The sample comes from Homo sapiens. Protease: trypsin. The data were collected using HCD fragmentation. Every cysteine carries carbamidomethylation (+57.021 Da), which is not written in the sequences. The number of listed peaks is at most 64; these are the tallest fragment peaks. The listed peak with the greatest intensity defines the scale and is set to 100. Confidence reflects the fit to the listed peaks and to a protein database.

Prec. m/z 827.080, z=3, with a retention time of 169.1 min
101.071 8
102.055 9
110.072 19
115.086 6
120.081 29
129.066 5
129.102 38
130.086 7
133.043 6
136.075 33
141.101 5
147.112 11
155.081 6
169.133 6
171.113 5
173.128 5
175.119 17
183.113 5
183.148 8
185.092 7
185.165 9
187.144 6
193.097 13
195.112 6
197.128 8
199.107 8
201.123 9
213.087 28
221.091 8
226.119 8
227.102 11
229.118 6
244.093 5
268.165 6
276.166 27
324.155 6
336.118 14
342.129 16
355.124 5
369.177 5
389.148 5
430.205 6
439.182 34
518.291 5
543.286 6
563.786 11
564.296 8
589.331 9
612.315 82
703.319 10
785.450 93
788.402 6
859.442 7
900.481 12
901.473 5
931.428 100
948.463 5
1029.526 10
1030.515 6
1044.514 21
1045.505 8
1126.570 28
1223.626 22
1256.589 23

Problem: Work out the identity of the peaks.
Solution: 102.055 (imm. E) | 133.043 (imm. C(cam)) | 169.133 (int(PV-CO)) | 171.113 (int(VA)) | 175.119 (y1) | 185.092 (int(PD-CO)) | 195.112 (int(PP)) | 197.128 (int(PV)) | 199.107 (int(PE-CO)) | 201.123 (int(LD-CO)) | 213.087 (int(PD)) | 227.102 (int(PE)) | 229.118 (int(LD)) | 268.165 (int(PVA)) | 276.166 (y2) | 324.155 (int(PPE)) | 342.129 (int(PED)) | 389.148 (int(CLD)) | 430.205 (b4) | 439.182 (int(DPPE)) | 518.291 (y4) | 543.286 (b5) | 563.786 (y10++) | 589.331 (y5) | 612.315 (y11++) | 703.319 (b6) | 785.450 (y7) | 900.481 (y8) | 931.428 (b8) | 1029.526 (y9) | 1044.514 (b9) | 1126.570 (y10) | 1223.626 (y11) | 1256.589 (b11)

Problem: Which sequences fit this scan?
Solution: GRSELCLDLPDPPEDPVALETR
Assignment confidence: 99%

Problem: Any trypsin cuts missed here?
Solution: 1 (after R2).